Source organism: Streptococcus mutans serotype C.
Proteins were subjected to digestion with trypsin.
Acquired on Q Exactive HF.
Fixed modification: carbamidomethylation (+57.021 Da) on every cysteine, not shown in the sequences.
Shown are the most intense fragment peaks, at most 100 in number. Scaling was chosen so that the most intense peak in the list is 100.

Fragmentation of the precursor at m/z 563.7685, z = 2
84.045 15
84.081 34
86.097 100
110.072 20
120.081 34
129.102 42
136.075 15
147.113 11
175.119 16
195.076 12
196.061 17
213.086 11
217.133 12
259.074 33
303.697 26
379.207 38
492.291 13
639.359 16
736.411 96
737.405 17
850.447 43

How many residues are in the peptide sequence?
9 amino acid residues.

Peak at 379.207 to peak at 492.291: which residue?
Peak-to-peak difference 113.084; matches leucine or isoleucine (L/I), residue mass 113.084.

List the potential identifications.
EM(+15.99)NPFLGFR (prob. 99%)

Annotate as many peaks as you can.
84.045 [E-H2O immonium], 86.097 [L/I immonium], 120.081 [F immonium], 175.119 [y1], 213.086 [b2-CH4SO], 259.074 [b2-H2O], 379.207 [y3], 492.291 [y4], 639.359 [y5], 736.411 [y6], 850.447 [y7]